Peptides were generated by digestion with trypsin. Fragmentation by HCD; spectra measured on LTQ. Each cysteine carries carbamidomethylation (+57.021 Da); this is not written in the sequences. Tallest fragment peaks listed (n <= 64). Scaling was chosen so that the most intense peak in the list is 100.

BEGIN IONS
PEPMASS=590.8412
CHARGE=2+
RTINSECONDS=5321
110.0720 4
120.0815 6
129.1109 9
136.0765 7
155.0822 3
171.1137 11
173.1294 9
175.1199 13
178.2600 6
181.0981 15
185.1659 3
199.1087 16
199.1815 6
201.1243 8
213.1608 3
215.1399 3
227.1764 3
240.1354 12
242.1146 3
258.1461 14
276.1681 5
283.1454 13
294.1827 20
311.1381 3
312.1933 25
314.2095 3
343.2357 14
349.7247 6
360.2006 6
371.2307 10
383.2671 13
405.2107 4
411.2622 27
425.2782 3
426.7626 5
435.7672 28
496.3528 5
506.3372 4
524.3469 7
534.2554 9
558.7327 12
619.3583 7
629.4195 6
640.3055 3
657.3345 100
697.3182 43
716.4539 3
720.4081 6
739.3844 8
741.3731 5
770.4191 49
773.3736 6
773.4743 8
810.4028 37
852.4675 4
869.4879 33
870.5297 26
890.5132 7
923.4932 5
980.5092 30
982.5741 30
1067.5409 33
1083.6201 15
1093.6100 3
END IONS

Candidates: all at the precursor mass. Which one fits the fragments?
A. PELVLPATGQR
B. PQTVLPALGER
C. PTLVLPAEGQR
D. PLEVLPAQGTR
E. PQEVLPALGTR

Which one? C, PTLVLPAEGQR.

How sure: 99%
Annotated peaks:
- y1, 175.12
- y3, 360.20
- y6, 657.33
- y7, 770.42
- y8, 869.49
- y9, 982.57
- y10, 1083.62
- b2, 199.11
- b3, 312.19
- b4, 411.26
- b5, 524.35
- y6-NH3, 640.31
- y8-NH3, 852.47
- b2-H2O, 181.10
- b3-H2O, 294.18
- b5-H2O, 506.34
- a2, 171.11
- a4, 383.27
- a5, 496.35
- internal LV-CO, 185.17
- internal LV, 213.16
- internal TL, 215.14
- internal TLV, 314.21